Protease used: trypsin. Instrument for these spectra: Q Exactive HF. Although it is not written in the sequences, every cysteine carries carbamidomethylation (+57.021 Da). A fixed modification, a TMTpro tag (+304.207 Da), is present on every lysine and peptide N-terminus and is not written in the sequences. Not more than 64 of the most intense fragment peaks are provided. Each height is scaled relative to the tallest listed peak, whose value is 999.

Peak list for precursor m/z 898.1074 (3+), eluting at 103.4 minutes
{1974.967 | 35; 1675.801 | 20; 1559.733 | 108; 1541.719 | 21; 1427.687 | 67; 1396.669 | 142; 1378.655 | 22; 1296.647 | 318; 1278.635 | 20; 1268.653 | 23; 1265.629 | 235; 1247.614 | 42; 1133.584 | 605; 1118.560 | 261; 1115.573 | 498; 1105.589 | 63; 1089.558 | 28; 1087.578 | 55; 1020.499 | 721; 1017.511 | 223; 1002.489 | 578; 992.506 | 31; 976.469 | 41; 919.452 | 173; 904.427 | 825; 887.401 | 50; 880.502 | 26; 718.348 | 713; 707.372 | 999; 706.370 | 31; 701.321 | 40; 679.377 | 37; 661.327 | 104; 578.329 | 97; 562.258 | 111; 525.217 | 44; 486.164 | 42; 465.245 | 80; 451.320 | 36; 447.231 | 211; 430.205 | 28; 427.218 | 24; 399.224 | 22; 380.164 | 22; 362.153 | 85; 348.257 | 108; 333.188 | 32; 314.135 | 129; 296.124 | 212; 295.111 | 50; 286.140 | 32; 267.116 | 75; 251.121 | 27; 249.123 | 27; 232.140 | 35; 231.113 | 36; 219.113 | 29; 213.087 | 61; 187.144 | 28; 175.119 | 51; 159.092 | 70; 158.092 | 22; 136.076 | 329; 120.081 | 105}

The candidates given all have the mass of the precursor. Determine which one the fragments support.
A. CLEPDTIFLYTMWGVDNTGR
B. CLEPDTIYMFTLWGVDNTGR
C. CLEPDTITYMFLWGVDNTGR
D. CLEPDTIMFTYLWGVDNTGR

B, i.e. CLEPDTIYMFTLWGVDNTGR. Number of matched b and y ions: 16 for A, 23 for B, 18 for C and 18 for D.

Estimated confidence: confident
Fragment annotation: 120.081: imm. F, 136.076: imm. Y, 158.092: y1-NH3, 159.092: imm. W, 175.119: y1, 213.087: internal PD, 231.113: internal FT-H2O, 232.140: y2, 249.123: internal FT, 267.116: internal YM-CO, 295.111: internal YM, 296.124: internal PDT-H2O, 314.135: internal PDT, 333.188: y3, 362.153: internal MFT-H2O, 380.164: internal MFT, 427.218: internal PDTI, 430.205: y4-NH3, 447.231: y4, 465.245: b1, 562.258: y5, 578.329: b2, 661.327: y6, 679.377: a3, 701.321: y7-NH3, 707.372: b3, 718.348: y7, 887.401: y8-NH3, 904.427: y8, 919.452: b5, 992.506: a6, 1002.489: b6-H2O, 1017.511: y9, 1020.499: b6, 1105.589: a7, 1115.573: b7-H2O, 1118.560: y10, 1133.584: b7, 1247.614: y11-H2O, 1265.629: y11, 1268.653: a8, 1278.635: b8-H2O, 1296.647: b8, 1378.655: y12-H2O, 1396.669: y12, 1427.687: b9, 1541.719: y13-H2O, 1559.733: y13, 1675.801: b11, 1974.967: b13